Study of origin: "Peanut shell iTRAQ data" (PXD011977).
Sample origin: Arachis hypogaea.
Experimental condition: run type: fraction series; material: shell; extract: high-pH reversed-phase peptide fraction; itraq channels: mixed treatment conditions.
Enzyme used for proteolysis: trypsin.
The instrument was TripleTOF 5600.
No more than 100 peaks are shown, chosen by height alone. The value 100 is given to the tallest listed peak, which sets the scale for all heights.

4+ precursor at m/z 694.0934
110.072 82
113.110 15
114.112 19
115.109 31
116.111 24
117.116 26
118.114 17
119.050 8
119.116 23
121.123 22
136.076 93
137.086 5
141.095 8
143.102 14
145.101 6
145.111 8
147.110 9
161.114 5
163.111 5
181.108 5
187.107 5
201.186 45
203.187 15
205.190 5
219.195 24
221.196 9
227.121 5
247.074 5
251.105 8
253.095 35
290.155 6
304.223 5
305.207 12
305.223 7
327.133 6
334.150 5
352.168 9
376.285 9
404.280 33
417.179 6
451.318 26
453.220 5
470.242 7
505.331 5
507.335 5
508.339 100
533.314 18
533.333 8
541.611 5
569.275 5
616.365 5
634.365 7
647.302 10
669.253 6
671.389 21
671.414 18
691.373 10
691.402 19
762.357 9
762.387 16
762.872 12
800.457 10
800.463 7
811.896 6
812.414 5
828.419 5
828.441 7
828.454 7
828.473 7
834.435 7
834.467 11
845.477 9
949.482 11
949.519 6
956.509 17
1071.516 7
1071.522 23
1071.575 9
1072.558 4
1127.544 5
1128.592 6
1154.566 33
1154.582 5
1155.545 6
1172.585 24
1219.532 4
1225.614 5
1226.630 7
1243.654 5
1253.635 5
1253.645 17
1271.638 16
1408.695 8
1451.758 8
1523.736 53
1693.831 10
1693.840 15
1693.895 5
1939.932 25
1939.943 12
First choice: [iTRAQ8plex]-VETGHQDTVHDVAMDYYGK[iTRAQ8plex]
Confidence in the match: confident
Other candidates: n/a
Modified residues: an iTRAQ 8-plex tag on the N-terminus and an iTRAQ 8-plex tag on K19 | Molecular formula: C107[13C]14H185N31[15N]2O39S | Bonds covered: 18 of 18 | Neutral mass: 2772.344 Da
Peaks accounted for:
451.318: y1
508.339: y2
671.414: y3
834.467: y4
949.482: y5
404.280: b1
533.333: b2
634.365: b3
691.402: b4
828.454: b5
956.509: b6
1071.522: b7
1172.585: b8
1271.638: b9
1408.695: b10
470.242: b10³⁺
1523.736: b11
762.387: b11²⁺
811.896: b12²⁺
541.611: b12³⁺
1693.840: b13
1939.932: b15
647.302: b15³⁺
616.365: b3-H2O
1154.582: b8-H2O
1155.545: b8-NH3
1253.645: b9-H2O
376.285: a1
505.331: a2
800.457: a5
1243.654: a9
247.074: internal MD
253.095: internal HD
327.133: internal YY
417.179: internal DVAM
110.072: immonium H
136.076: immonium Y
113.110: reporter ion
114.112: reporter ion
115.109: reporter ion
116.111: reporter ion
117.116: reporter ion
118.114: reporter ion
119.116: reporter ion